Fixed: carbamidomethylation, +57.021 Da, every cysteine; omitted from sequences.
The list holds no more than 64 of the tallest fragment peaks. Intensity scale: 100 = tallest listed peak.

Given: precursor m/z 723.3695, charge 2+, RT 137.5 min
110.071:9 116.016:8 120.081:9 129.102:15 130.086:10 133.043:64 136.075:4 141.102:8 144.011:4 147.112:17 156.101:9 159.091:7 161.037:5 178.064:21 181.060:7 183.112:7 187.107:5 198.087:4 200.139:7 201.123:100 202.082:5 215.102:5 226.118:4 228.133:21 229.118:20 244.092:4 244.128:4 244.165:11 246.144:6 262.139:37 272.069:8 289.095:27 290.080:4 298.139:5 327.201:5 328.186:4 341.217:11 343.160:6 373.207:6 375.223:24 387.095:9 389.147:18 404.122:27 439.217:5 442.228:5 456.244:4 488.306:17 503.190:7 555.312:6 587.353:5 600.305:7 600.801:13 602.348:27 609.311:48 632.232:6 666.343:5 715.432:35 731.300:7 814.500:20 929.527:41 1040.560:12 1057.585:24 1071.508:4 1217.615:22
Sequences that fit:
#1 DICQDVLNLLDK: firm
Theoretical neutral mass: 1444.7232 Da
Precursor mass error: +0.9 ppm
Bonds covered: 10 of 11
Measured neutral mass: 1444.724 Da
Order not shown by the fragments: D1-I2
Peak annotations:
129.102  y1-18
130.086  y1-17
133.043  imm(C(cam))
147.112  y1
187.107  DV-28 internal
200.139  LN-28 internal
201.123  a2
215.102  DV internal
228.133  LN internal
229.118  b2
244.092  QD internal
244.128  y2-18
262.139  y2
289.095  CQ internal
327.201  VLN internal
328.186  DVL internal
341.217  LNL internal
343.160  QDV internal
375.223  y3
389.147  b3
404.122  CQD internal
442.228  DVLN internal
456.244  QDVL internal
488.306  y4
503.190  CQDV internal
600.305  y10-18^2
600.801  y10-17^2
602.348  y5
609.311  y10^2
632.232  b5
715.432  y6
731.300  b6
814.500  y7
929.527  y8
1040.560  y9-17
1057.585  y9
1071.508  b9
1217.615  y10

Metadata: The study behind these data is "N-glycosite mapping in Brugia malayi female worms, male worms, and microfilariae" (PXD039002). The analysed material came from Brugia malayi. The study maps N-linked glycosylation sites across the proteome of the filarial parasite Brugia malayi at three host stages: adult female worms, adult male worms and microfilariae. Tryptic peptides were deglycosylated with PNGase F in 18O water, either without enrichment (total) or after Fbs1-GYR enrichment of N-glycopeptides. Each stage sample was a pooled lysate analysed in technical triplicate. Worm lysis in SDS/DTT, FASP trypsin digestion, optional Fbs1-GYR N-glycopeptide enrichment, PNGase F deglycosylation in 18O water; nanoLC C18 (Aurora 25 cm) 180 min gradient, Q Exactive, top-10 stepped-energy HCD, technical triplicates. Experimental condition: material: microfilariae; time: microfilariae; treatment: PNGase F deglycosylation in 18O water; extract: total tryptic peptides (no enrichment). Digest: trypsin. Instrument used: Q Exactive. Fragmentation used: HCD.